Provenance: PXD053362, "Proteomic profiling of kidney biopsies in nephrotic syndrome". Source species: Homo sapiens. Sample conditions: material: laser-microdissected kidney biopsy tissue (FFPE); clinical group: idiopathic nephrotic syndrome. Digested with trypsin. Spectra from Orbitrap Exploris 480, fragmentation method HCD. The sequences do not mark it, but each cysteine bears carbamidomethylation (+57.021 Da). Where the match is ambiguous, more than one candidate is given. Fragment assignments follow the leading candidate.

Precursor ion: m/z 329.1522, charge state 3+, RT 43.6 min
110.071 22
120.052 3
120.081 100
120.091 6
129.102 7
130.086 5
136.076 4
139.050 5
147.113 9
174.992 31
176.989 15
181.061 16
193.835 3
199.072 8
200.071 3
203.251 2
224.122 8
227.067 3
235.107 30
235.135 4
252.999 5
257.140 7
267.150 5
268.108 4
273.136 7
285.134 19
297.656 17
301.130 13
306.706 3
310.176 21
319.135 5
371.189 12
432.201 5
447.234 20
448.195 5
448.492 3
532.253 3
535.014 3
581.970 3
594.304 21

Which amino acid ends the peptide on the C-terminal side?
It is lysine (K).

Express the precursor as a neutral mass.
Evaluating 3 × (m/z − 1.00728) gives 984.435 Da.

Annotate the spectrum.
  147.11 y1
  310.18 y2
  447.23 y3
  224.12 y3(2+)
  594.30 y4
  297.66 y4(2+)
  371.19 y5(2+)
  129.10 y1-H2O
  130.09 y1-NH3
  227.07 b2-H2O
  257.14 FH-CO internal
  273.14 HY-CO internal
  285.13 FH internal
  301.13 HY internal
  432.20 FFH internal
  448.20 FHY internal
  110.07 imm(H)
  120.08 imm(F)
  136.08 imm(Y)

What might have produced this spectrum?
EDFFHYK
Confidence: 0.99

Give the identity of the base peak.
m/z 120.081 corresponds to imm(F), i.e. the immonium ion of phenylalanine.

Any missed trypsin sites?
No, none.

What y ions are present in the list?
y1, y2, y3, y4 and y5.